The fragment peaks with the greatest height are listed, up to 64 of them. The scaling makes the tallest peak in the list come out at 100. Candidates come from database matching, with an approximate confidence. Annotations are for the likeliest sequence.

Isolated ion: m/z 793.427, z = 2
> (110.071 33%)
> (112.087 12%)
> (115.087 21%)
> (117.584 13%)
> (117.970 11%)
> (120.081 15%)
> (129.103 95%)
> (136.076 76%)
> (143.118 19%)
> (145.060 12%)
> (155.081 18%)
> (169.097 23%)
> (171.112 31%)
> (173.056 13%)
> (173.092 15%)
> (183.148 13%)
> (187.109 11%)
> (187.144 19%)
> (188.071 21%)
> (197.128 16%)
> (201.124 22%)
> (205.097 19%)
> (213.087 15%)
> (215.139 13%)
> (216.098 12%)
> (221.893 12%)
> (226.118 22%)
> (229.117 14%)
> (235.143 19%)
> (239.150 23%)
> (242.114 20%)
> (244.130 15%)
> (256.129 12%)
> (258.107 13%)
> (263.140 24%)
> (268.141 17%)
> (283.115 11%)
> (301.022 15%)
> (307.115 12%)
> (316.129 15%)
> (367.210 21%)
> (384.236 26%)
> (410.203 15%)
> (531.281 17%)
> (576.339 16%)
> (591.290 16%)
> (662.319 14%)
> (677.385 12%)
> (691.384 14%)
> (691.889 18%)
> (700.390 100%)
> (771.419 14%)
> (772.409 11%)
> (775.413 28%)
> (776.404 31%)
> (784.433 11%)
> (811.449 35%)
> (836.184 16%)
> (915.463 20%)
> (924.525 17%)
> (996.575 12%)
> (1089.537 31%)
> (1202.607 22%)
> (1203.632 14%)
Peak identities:
* 205.097 = y1 +W
* 591.290 = y4 +RTE
* 662.319 = y5 +A
* 775.413 = y6 +I
* 1089.537 = y10
* 1202.607 = y11 +L
* 171.112 = b2 +VA
* 384.236 = b4 +GR
* 811.449 = b9
* 924.525 = b10 +I
* 576.339 = b12^2 +AR
* 691.384 = b14^2 +TE
* 316.129 = y2-18
* 367.210 = b4-17
* 143.118 = a2
* 784.433 = precursor-18^2
* 258.107 = int. GAE
* 112.087 = imm(R-17)
* 691.889 = b14^2 M+1
Proposed sequence: VAGRLGGAEIARTEW
Estimated probability: 0.99
Modified residues: none
Formula: C69H112N22O21
Theoretical neutral mass: 1584.8372 Da
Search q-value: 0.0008
Taxon: Nitrospira moscoviensis
Measured neutral mass: 1584.839 Da

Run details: Species sampled: Nitrospira moscoviensis. Recorded for this sample: strain: M-1; genome: NZ_CP011801.1; material: cells; medium: NOB mineral salts medium with nitrite; setting: membrane bioreactor, steady state; extract: membrane protein fraction (DDM solubilised). The protein sample was treated with chymotrypsin for digestion. The spectra were recorded on Q Exactive.